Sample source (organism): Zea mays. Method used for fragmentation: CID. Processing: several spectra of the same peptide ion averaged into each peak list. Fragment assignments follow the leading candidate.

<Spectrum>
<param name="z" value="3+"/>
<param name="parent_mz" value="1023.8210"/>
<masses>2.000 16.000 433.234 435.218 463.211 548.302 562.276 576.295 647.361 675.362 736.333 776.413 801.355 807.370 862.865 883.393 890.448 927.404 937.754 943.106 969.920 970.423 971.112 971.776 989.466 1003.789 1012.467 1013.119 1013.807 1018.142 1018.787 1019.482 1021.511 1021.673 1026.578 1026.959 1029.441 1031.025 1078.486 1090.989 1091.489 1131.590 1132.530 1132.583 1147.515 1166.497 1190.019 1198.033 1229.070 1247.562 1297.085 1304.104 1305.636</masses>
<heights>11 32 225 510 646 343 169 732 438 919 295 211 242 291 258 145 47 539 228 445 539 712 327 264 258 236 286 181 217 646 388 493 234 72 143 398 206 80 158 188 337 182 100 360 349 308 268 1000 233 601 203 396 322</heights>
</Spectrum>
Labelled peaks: 433.234: int(GYLV), 435.218: a_4, 463.211: b_4, 548.302: a_5, 576.295: b_5, 647.361: a_6, 675.362: b_6, 736.333: y_6, 776.413: b_7, 801.355: y_14 2+, 807.370: y_7, 890.448: b_8, 943.106: y_25 3+, 969.920: y_17 2+, 970.423: y_17 2+ M+1, 1018.142: p-NH3 3+, 1131.590: b_10, 1147.515: y_20 2+, 1198.033: y_21 2+, 1247.562: y_22 2+, 1304.104: y_23 2+, 1305.636: b_12
Sequence: LEGYLVTNQISSYC[Carbamidomethyl]NHINGVAGQNFDR
Conf.: 0.90
Not ruled out: none close
Molecular formula: C132H201N39O44S; Explained intensity: 58%; Bond coverage: 11 of 26